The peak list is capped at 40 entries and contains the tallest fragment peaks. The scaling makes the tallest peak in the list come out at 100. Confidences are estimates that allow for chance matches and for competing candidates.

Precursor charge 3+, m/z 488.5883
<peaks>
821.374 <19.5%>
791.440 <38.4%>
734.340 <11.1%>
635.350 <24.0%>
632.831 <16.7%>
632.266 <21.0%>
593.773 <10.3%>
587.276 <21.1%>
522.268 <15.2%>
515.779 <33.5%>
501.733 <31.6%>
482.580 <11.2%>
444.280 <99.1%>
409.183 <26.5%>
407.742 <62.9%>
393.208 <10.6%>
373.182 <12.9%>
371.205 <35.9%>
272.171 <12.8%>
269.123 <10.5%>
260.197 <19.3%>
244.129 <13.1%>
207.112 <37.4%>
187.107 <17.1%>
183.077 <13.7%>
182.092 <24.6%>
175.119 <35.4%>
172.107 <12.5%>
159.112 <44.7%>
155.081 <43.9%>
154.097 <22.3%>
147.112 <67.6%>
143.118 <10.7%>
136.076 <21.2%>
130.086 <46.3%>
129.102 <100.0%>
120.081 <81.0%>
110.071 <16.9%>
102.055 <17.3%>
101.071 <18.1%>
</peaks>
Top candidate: QASFTDVRDPSLK (confidence 99%)
Formula: C63H102N18O22
Calculated monoisotopic mass: 1462.7416 Da
Error: +1.0 ppm
Intensity explained: 60%
Protein match: Intermembrane lipid transfer protein VPS13A (VPS13A, Q96RL7)
Observed mass: 1462.743 Da
Fragment annotation: 147.112 y1, 260.197 y2, 444.280 y4, 407.742 y7^2+, 515.779 y9^2+, 632.831 y11^2+, 129.102 y1-H2O, 130.086 y1-NH3, 182.092 b2-H2O, 183.077 b2-NH3, 269.123 b3-H2O, 632.266 b6-H2O, 501.733 b9-H2O^2+, 593.773 b11-H2O^2+, 101.071 a1, 172.107 a2, 482.580 precursor-H2O^3+, 371.205 internal DVR, 120.081 F immonium

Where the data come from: The biological source of the sample is Homo sapiens. Experimental condition: strain: primary erythroid progenitor (CFU-E) cells; material: whole cell lysate; clinical group: healthy donor; treatment: unstimulated, growth factor deprived; method: label-free LC-MS/MS, Q Exactive. The protease used was trypsin. Fragmentation method: HCD.